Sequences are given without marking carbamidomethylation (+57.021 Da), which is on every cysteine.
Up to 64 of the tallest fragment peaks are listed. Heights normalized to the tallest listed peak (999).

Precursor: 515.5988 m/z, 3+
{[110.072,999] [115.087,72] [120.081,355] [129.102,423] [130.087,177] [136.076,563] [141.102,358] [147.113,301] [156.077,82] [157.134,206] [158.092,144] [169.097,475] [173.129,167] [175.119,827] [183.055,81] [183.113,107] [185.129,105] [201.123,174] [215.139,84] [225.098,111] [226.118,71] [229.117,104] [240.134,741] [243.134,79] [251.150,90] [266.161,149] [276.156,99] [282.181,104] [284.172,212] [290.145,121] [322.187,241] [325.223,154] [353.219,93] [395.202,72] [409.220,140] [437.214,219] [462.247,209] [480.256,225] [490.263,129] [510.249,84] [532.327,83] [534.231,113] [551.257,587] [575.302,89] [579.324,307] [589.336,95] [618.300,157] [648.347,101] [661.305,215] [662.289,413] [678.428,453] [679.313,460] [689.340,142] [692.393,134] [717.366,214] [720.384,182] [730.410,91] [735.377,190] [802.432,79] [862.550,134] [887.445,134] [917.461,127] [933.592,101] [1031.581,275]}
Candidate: ALHSAVSSLQNFDR - secure, 99%
Mods: none | Molecular formula: C66H105N21O22 | Precursor mass error: +0.2 ppm | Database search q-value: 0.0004 | Measured neutral mass: 1543.775 Da | Stretches of unproven order: A1-L2, S7-L9
Fragment ions:
110.072  immonium H
120.081  immonium F
157.134  a2
158.092  y1-NH3
173.129  int(SL-CO)
175.119  y1
183.113  int(SL-H2O)
185.129  b2
201.123  int(SL)
225.098  int(HS)
251.150  int(LH)
290.145  y2
322.187  b3
395.202  int(HSAV)
409.220  b4
437.214  y3
462.247  b5-H2O
480.256  b5
534.231  y4-NH3
551.257  y4
579.324  b6
648.347  b7-H2O
661.305  y5-H2O
662.289  y5-NH3
679.313  y5
735.377  b8-H2O

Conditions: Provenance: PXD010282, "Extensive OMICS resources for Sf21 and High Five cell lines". The study's record names Spodoptera frugiperda and Trichoplusia ni. Experimental condition: strain: Sf21; material: cells; extract: tryptic peptides, high pH reversed-phase prefractionated; method: MaxQuant Andromeda peak list, HCD FTMS. The proteins were cleaved with trypsin. The software merged each recognised isotope cluster into one peak at charge 1.